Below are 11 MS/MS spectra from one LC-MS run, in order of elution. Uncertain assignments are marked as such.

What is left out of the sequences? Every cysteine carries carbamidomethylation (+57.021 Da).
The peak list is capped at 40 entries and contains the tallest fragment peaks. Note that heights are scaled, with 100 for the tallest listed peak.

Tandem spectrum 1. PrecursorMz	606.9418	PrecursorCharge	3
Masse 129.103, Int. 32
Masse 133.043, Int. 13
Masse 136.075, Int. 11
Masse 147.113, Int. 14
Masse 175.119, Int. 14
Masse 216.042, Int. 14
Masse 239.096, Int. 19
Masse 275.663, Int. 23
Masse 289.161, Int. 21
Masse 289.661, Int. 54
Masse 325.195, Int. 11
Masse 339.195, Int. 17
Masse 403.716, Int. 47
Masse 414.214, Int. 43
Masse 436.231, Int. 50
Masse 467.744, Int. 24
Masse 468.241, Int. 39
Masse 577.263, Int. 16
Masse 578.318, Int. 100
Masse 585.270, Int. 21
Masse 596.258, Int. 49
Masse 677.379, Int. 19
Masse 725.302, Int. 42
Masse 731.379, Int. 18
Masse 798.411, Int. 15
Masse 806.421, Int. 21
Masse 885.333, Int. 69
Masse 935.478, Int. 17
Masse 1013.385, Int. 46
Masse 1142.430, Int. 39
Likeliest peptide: VRQGHVEQCECFGGR
Match probability: 0.99
Peak labels: imm(C(cam)) 133.043, y_1 175.119, y_3 289.161, b_5 2+ 289.661, b_6 2+ 339.195, b_7 2+ 403.716, y_4 436.231, b_8 2+ 467.744, b_5 578.318, y_5 596.258, b_6 677.379, y_6 725.302, b_7 806.421, y_7 885.333, y_8 1013.385, y_9 1142.430

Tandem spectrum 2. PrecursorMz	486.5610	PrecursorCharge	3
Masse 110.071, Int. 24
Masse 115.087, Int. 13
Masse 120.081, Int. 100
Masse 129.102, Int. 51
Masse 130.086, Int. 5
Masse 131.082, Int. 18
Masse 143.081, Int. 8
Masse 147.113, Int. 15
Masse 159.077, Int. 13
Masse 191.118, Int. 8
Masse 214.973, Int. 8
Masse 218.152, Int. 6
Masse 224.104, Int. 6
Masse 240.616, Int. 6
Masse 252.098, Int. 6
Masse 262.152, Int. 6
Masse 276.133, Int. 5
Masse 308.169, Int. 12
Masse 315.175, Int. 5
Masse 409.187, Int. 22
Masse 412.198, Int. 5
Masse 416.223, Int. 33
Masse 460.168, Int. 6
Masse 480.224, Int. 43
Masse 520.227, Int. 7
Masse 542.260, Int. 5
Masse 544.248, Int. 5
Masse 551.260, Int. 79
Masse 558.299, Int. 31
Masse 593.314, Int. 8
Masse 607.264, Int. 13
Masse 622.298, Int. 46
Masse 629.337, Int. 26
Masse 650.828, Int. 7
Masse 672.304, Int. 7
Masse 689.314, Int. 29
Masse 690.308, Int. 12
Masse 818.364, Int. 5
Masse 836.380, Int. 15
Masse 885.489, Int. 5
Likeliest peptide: TKNSEEFAAAM[Oxidation]SR
Match probability: 0.98
Peak labels: internal AA-CO 115.087, imm(F) 120.081, internal AA 143.081, y_4 2+ 240.616, y_2 262.152, y_5 2+ 276.133, y_3 409.187, y_4-CH4SO 416.223, internal NSEE 460.168, y_4 480.224, b_5-H2O 542.260, y_5 551.260, y_6-CH4SO 558.299, y_6 622.298, b_6 689.314, b_7-H2O 818.364, b_7 836.380

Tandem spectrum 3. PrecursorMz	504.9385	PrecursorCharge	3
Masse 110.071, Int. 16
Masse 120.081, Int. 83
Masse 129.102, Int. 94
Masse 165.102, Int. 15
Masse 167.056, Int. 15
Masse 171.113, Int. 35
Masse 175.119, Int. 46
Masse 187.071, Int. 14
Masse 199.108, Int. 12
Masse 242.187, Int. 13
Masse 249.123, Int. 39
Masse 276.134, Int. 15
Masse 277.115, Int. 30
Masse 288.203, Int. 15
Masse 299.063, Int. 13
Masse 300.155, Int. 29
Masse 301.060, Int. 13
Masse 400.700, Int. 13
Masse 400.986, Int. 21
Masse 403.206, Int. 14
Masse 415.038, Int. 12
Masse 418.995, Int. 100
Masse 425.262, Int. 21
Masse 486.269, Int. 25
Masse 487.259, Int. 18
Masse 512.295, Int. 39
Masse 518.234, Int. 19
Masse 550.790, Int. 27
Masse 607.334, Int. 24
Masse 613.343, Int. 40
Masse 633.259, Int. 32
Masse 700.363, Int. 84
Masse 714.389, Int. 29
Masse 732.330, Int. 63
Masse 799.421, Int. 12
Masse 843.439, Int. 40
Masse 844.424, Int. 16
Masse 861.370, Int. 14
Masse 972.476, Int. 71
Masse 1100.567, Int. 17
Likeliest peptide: IGEIKEETTSHLR
Match probability: 0.99
Peak labels: imm(H) 110.071, b_2 171.113, y_1 175.119, internal GE 187.071, internal IK 242.187, y_2 288.203, b_3 300.155, y_3 425.262, y_4 512.295, y_9 2+ 550.790, y_10 2+ 607.334, y_5 613.343, y_12 2+ 700.363, y_6 714.389, b_7 799.421, y_7 843.439, y_8 972.476, y_9 1100.567

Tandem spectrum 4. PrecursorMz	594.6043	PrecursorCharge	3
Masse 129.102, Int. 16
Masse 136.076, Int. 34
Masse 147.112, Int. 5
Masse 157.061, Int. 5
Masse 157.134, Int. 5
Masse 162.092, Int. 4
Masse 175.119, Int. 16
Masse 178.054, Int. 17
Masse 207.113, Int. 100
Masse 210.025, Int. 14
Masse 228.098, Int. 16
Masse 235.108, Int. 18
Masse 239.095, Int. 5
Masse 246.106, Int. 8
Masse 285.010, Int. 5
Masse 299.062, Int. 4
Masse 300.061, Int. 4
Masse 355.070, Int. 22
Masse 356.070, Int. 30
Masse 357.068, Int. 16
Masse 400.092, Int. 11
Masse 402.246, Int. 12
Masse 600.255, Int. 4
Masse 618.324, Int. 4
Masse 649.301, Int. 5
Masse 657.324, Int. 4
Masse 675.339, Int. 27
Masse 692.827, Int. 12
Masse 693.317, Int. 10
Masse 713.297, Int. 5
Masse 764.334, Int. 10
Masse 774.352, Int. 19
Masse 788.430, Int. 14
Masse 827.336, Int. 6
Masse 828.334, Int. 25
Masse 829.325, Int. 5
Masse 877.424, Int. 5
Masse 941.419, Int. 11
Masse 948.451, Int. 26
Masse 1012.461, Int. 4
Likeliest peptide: SFYANNHCIGTDLNR
Match probability: 0.99
Peak labels: imm(Y) 136.076, y_1 175.119, a_2 207.113, b_2 235.108, y_3 402.246, y_5 618.324, y_6-H2O 657.324, y_6 675.339, y_12 2+ 692.827, y_13 2+ 774.352, y_7 788.430, y_8 948.451

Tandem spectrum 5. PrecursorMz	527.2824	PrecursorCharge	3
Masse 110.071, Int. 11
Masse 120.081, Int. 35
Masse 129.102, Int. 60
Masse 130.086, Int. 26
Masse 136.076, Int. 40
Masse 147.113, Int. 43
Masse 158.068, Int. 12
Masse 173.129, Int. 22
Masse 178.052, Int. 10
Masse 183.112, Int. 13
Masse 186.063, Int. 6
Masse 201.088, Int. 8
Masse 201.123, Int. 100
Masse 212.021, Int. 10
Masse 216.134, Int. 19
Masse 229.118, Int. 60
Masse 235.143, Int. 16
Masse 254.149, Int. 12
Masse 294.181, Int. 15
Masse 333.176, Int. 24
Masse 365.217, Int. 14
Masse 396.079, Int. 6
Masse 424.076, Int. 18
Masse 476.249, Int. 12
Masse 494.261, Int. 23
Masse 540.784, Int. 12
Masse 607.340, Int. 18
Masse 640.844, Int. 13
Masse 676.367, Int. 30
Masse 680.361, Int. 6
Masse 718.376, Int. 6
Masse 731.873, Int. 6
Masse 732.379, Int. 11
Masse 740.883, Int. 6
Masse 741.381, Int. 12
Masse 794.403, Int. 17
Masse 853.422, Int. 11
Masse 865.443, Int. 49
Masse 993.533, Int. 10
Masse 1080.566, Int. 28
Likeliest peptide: VEASISKANSFLGEK
Match probability: 0.99
Peak labels: imm(F) 120.081, y_1-H2O 129.102, y_1-NH3 130.086, y_1 147.113, internal EA 201.088, a_2 201.123, internal SK 216.134, b_2 229.118, y_3 333.176, b_10 2+ 494.261, y_10 2+ 540.784, y_12 2+ 640.844, y_13 2+ 676.367, y_6 680.361, y_14-H2O 2+ 731.873, y_14-NH3 2+ 732.379, y_14 2+ 740.883, y_7 794.403, y_8 865.443, y_9 993.533, y_10 1080.566

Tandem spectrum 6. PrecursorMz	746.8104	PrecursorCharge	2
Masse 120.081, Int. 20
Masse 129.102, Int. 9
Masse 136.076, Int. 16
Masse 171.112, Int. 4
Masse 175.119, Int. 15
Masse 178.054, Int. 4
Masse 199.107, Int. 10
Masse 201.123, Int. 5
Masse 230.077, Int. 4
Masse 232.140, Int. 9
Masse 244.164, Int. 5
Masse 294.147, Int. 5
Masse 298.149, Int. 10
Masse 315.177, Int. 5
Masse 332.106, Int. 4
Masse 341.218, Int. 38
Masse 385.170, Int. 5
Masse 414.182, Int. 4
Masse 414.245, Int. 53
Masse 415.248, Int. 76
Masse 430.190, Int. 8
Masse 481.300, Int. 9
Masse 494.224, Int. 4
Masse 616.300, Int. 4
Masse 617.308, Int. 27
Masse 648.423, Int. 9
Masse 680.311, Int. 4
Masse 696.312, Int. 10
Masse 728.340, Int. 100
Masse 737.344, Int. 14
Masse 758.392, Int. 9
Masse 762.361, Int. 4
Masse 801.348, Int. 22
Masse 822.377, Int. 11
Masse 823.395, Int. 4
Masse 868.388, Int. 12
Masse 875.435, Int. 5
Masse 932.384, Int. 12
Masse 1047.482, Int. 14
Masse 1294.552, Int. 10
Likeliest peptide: LSNDMMGSYAEM[Oxidation]K
Match probability: 0.90
Peak labels: y_1-H2O 129.102, imm(Y) 136.076, b_2 201.123, y_2 294.147, b_4 430.190, y_4 494.224, y_7-CH4SO 737.344, y_7 801.348, y_8-CH4SO 868.388, y_8 932.384
Likely co-fragmented peptide: TPSCGDICNFPPK, charge 2, m/z 746.83; its peaks: b_2 199.107, y_2 244.164, y_3 341.218, y_6 762.361, y_7 875.435, y_9 1047.482, y_11 1294.552

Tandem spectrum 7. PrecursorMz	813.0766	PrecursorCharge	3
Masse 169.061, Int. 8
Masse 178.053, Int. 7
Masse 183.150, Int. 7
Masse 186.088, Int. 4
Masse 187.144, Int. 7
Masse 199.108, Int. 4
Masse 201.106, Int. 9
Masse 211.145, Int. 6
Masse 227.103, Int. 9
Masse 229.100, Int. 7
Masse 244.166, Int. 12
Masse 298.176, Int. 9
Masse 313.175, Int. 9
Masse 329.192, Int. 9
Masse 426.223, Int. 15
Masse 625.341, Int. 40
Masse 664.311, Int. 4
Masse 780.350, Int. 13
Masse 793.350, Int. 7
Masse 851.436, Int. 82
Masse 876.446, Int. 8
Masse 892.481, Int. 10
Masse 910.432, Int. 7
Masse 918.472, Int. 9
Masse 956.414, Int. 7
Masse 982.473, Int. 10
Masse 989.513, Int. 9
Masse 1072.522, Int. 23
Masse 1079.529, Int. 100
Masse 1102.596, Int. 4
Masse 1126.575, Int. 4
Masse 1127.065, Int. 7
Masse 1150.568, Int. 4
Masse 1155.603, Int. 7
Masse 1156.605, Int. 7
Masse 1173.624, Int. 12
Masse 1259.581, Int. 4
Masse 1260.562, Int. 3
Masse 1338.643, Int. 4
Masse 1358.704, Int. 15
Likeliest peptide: GQPLSPEKYVTSAPMPEPQAPGR
Match probability: 0.90
Peak labels: b_2-NH3 169.061, internal PL-CO 183.150, b_2 186.088, internal PE-CO 199.108, internal PM-CO 201.106, internal PL 211.145, internal PE 227.103, internal PM 229.100, internal PLS 298.176, y_6 2+ 313.175, y_3 329.192, y_8 2+ 426.223, y_6 625.341, y_8 851.436, y_9 982.473, y_10 1079.529, y_21 2+ 1126.575, y_11 1150.568, y_13 1338.643, b_13 1358.704

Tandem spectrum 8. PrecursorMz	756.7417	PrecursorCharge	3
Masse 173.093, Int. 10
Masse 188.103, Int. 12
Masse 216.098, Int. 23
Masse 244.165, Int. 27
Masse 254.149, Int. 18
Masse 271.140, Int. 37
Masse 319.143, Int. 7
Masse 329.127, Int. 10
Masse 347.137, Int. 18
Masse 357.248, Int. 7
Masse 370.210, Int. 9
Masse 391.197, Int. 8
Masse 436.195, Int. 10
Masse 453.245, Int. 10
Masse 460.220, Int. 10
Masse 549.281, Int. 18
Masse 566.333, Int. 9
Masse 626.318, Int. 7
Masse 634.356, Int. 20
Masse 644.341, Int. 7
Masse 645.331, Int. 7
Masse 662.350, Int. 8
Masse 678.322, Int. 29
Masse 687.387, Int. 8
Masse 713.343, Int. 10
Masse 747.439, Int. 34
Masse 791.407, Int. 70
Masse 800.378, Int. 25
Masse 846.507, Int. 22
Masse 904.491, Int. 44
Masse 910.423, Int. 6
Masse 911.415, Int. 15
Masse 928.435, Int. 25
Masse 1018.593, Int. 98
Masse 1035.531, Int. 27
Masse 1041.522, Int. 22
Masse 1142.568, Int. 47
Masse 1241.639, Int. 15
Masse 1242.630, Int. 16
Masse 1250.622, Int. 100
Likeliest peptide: SLARRVYATILNAGTNTDGFK
Match probability: 0.50
Peak labels: a_3 244.165, b_3-H2O 254.149, b_10 2+ 566.333, b_7 846.507, y_9 910.423, b_9 1018.593, y_12 1250.622

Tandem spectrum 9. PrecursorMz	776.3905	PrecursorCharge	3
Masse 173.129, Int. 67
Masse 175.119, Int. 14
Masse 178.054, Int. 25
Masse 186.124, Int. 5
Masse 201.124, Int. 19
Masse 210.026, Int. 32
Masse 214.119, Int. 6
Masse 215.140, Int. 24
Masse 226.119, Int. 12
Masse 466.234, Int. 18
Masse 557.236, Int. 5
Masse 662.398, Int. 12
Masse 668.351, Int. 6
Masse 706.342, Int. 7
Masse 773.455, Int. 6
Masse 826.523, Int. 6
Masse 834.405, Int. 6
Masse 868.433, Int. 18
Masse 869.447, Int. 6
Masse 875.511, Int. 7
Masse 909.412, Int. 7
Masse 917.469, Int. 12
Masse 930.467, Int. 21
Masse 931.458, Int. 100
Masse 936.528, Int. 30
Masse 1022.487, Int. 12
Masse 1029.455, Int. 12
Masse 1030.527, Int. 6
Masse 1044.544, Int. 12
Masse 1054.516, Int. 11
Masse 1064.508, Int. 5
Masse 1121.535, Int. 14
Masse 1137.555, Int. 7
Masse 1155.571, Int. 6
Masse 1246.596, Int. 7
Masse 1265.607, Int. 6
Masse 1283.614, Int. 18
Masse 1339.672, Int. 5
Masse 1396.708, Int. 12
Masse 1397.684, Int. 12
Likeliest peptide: SITCIHGVWTQLPQCVAIDK as its M+1 isotope
Match probability: 0.80
Peak labels: a_2 173.129, b_2 201.124, b_8 868.433, y_8 930.467, b_9 1054.516, b_10-H2O 1137.555, b_10 1155.571, b_11-H2O 1265.607, b_11 1283.614, b_12 1396.708

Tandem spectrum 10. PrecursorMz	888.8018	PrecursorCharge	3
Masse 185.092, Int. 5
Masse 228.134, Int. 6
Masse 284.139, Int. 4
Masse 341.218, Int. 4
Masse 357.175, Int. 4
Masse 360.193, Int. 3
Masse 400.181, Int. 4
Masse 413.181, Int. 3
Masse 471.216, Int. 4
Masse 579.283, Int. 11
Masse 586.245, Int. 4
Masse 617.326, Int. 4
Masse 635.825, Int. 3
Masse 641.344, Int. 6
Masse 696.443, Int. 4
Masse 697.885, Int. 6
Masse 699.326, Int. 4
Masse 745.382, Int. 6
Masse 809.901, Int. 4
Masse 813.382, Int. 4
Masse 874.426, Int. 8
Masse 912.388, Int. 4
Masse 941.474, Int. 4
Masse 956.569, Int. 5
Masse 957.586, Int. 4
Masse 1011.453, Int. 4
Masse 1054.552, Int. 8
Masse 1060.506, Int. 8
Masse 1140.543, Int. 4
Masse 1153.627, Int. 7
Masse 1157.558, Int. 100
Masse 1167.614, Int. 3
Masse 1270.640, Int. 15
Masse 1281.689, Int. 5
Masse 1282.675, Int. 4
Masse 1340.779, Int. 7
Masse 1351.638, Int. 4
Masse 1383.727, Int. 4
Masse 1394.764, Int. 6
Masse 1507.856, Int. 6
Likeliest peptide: SPSQADINKIVQILPWEQNEQVK
Match probability: 0.99
Peak labels: b_2 185.092, internal IN 228.134, internal PW 284.139, internal IVQ 341.218, internal EQV 357.175, b_4 400.181, internal PWE 413.181, b_5 471.216, y_9 2+ 579.283, b_6 586.245, y_5 617.326, y_10 2+ 635.825, b_12 2+ 641.344, b_13 2+ 697.885, b_7 699.326, y_6 745.382, y_7 874.426, b_9 941.474, b_10 1054.552, y_8 1060.506, b_11 1153.627, y_9 1157.558, y_10 1270.640, b_12 1281.689, y_11 1383.727, b_13 1394.764, b_14 1507.856

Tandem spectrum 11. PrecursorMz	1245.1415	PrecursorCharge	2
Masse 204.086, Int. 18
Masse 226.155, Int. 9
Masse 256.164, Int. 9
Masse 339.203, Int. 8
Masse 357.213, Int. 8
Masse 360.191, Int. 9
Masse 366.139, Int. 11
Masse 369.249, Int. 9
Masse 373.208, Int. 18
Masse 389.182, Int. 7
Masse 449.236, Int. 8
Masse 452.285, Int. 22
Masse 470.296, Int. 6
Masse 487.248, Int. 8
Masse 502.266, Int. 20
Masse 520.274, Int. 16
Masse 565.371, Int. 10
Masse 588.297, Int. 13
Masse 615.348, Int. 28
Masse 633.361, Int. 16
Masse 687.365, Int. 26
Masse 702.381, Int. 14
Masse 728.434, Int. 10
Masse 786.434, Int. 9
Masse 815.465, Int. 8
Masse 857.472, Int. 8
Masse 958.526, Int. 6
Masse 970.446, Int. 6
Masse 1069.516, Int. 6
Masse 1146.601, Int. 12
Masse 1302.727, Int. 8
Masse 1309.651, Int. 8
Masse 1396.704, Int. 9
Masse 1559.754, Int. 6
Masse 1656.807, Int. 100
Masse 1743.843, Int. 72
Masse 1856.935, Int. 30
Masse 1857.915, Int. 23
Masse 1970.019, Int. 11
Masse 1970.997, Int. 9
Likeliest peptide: YTIAALLSPYSYSTTAVVTNPKE
Match probability: 0.99
Peak labels: internal PK 226.155, internal IAA 256.164, internal TIAA 357.213, b_3-H2O 360.191, internal IAAL 369.249, y_3 373.208, b_4 449.236, y_4 487.248, b_5-H2O 502.266, b_5 520.274, y_5 588.297, b_6-H2O 615.348, b_6 633.361, y_6 687.365, b_7-H2O 728.434, y_7 786.434, b_8-H2O 815.465, y_8 857.472, y_9 958.526, y_11 1146.601, y_12 1309.651, y_13 1396.704, y_14 1559.754, y_15 1656.807, y_16 1743.843, y_17 1856.935, y_18 1970.019

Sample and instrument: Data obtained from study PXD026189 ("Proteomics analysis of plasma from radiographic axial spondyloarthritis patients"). This one is from Homo sapiens. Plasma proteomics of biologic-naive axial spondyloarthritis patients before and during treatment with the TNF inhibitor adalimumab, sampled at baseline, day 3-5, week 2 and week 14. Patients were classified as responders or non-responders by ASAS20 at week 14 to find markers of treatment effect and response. Plasma depleted of six abundant proteins (Hu6 affinity cartridge), short SDS-PAGE migration, single band excised, trypsin digestion, label-free LC-MS/MS on Q Exactive HF. The sample: material: depleted plasma; time: baseline; treatment: none (pre-treatment); clinical group: axial spondyloarthritis, non-responder. Proteins were proteolysed with trypsin. Instrument | Q Exactive HF.